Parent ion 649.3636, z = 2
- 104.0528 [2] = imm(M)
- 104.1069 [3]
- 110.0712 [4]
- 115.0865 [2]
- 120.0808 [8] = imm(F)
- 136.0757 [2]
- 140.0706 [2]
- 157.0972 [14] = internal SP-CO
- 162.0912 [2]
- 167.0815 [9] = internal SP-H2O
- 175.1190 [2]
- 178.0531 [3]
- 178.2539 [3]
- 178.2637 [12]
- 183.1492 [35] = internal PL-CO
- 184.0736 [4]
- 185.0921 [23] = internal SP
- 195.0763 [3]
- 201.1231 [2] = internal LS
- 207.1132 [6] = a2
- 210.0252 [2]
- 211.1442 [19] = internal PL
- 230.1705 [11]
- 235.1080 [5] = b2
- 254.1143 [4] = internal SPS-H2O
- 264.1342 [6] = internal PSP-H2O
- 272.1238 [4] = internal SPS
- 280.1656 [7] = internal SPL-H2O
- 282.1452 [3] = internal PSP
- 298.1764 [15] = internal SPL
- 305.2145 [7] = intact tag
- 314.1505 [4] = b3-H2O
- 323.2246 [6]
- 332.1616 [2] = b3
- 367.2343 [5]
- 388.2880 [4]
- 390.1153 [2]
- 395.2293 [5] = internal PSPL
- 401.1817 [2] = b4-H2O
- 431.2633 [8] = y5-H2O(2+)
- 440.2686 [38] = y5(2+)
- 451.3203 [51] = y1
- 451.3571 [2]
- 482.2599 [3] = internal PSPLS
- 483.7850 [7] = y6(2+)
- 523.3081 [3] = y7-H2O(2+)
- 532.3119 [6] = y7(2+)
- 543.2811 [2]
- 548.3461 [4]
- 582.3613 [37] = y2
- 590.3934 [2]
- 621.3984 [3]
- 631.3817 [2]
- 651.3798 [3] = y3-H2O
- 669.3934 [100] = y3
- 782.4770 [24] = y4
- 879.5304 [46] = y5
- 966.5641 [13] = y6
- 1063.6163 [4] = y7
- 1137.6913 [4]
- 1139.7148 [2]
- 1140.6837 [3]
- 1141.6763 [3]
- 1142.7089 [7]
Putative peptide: FSPSPLSMK(tmtpro), almost certain
Formula: C53[13C]7H97N11[15N]2O16S; Calculated monoisotopic mass: 1296.7072 Da; Intensity explained: 83%; Cleavages seen: 7 of 8; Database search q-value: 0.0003; Observed mass: 1296.713 Da; Stretches of unproven order: F1-S2

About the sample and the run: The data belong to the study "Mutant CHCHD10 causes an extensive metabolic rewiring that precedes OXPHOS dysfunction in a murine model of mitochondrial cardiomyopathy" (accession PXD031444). Biological source: Mus musculus. Conditions of this sample: material: heart. Digestion: trypsin. Instrument used: Orbitrap Fusion Lumos. Fragmentation used: HCD.